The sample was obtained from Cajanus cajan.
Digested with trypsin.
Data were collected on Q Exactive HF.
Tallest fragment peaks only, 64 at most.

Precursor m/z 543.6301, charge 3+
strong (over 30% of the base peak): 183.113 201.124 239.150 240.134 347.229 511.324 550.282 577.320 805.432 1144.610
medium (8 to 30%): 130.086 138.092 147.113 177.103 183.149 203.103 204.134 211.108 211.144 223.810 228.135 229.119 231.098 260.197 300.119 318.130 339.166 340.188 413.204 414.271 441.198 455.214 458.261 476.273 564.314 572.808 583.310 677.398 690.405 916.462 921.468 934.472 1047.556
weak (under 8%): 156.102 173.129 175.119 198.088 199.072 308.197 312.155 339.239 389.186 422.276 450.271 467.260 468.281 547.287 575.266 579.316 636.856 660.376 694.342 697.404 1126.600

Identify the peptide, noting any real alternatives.
1) EVQKPLEDITESLK	99%

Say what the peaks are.
y1-NH3 130.086
y1 147.113
internal PL-CO 183.149
a2 201.124
internal TE-CO 203.103
b2-H2O 211.108
internal PL 211.144
internal VQ 228.135
b2 229.119
internal TE 231.098
y2 260.197
internal TES-H2O 300.119
internal TES 318.130
b3-H2O 339.166
internal KPL 339.239
internal PLE 340.188
y3 347.229
internal PLED 455.214
y4-H2O 458.261
b4-H2O 467.260
internal KPLE 468.281
y4 476.273
b5-H2O 564.314
y10++ 572.808
y5 577.320
y11++ 636.856
b6-H2O 677.398
y6 690.405
y7 805.432
y8-H2O 916.462
b8-H2O 921.468
y8 934.472
y9 1047.556
y10-H2O 1126.600
y10 1144.610